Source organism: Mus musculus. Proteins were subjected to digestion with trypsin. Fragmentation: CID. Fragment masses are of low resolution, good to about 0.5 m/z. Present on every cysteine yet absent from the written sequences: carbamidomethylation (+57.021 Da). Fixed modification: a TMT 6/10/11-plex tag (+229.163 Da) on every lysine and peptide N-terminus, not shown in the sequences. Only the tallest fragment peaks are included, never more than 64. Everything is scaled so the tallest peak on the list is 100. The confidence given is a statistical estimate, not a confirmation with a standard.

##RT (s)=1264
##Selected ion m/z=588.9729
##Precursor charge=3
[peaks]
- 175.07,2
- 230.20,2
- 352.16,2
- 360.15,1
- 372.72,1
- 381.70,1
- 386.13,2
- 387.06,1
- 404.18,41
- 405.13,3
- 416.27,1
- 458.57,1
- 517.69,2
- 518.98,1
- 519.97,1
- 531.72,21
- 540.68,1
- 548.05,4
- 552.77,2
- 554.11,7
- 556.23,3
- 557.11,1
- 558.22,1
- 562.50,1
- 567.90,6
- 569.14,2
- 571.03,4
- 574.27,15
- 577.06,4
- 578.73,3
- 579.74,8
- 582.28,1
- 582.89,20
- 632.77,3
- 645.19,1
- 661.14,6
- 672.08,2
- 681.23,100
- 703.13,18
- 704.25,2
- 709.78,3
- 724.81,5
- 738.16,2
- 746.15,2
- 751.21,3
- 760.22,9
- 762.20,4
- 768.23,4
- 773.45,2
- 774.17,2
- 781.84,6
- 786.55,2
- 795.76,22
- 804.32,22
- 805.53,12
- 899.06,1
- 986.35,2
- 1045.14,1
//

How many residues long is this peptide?
A total of 16 residues.

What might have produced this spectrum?
SSGSITSGRPSDGTAR (very strong)

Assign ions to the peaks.
352.16: y7^2+
404.18: y4 or b2
531.72: b9^2+
548.05: b4
582.89: parent-H2O^3+
661.14: b5
681.23: y14^2+ or b12^2+
703.13: y7
704.25: y7 isotope
709.78: b13^2+
724.81: y15^2+
751.21: b14-H2O^2+
760.22: b14^2+
762.20: b6
795.76: b15^2+
986.35: y10-NH3

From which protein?
PDZ domain-containing protein 2 (Pdzd2, E9Q1M1), residues 2320 to 2335.